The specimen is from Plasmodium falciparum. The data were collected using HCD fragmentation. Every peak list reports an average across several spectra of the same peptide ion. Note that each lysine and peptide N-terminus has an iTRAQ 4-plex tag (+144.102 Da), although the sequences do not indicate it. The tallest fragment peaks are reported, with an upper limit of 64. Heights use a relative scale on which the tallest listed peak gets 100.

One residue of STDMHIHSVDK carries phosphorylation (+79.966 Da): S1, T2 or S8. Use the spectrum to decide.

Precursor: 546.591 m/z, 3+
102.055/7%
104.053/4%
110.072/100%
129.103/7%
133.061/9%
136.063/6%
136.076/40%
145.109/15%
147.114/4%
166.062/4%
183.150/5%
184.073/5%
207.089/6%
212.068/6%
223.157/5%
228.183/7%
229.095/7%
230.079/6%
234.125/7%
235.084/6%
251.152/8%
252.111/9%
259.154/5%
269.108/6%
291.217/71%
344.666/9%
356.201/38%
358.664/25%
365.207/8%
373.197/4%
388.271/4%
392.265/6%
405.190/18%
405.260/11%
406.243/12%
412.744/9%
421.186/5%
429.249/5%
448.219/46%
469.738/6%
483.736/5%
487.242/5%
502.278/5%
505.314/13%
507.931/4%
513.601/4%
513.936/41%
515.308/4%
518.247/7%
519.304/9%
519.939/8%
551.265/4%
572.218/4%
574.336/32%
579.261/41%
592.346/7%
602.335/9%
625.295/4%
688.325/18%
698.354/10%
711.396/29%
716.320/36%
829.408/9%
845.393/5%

Assigned site S8: STDMHIHS[+79.9663]VDK. b3 at 448.219, b4 at 579.261 and b5 at 716.320 can be matched with the modification on S8, but not with it on T2. Compatible with b3 at 448.219, b4 at 579.261 and b5 at 716.320: S8. Not compatible: S1.

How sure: 99%
Peak identities: 291.22 y1 +K, 406.24 y2 +D, 505.31 y3 +V, 405.19 y5^2+ +HS[+79.9663], 448.22 b3 +STD, 579.26 b4 +M, 716.32 b5 +H, 358.66 b5^2+, 829.41 b6 +I, 483.74 b7^2+ +H, 574.34 y4-H3PO4, 711.40 y5-H3PO4, 356.20 y5-H3PO4^2+, 412.74 y6-H3PO4^2+, 518.25 b8-H3PO4^2+, 625.30 b10-H3PO4^2+, 551.27 a4, 688.33 a5, 513.94 prec-H3PO4^3+, 223.16 int(HI-CO), 251.15 int(HI), 269.11 int(MH), 104.05 imm(M), 110.07 imm(H), 145.11 intact tag